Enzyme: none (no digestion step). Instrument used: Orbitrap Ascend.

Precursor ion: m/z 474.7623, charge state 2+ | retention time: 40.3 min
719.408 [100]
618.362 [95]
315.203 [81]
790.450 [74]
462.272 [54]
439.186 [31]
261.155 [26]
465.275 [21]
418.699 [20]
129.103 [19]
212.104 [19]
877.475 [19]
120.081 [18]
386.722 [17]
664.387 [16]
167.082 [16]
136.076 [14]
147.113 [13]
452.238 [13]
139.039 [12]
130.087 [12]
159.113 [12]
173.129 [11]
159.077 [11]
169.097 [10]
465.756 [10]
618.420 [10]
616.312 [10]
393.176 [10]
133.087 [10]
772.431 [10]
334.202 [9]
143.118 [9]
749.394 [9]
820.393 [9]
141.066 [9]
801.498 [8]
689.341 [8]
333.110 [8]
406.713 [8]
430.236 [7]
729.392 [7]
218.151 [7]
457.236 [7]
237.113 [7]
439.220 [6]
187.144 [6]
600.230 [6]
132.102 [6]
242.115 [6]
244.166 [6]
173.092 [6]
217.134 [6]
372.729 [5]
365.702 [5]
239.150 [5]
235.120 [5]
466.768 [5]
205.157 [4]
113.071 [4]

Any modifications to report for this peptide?
No, none to report.

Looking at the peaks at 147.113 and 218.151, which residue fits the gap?
The residue matching the gap of 71.038 is alanine (A), residue mass 71.037.

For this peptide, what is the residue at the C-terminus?
Lysine (K).

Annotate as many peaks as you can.
y1 +K = 147.113, y2 +A = 218.151, y3 +P = 315.203, y4 +F = 462.272, y6 +GV = 618.362, y7 +T = 719.408, y8 +A = 790.450, y9 +S = 877.475, b2 +AS = 159.077, y1-H2O = 129.103, y1-NH3 = 130.087, y8-H2O = 772.431, y8-H2O^2+ = 386.722, y9-H2O^2+ = 430.236, b2-H2O = 141.066, b3-H2O = 212.104, b7-H2O = 616.312, prec-H2O^2+ = 465.756, int PA = 169.097, int AT = 173.092, imm F = 120.081

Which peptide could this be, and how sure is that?
ASATGVFPAK
How sure: 99%
Other contenders: none close

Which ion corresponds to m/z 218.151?
Peak at m/z 218.151, assigned y2: the last 2 residues (AK), charge 1+.

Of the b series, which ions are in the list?
b2.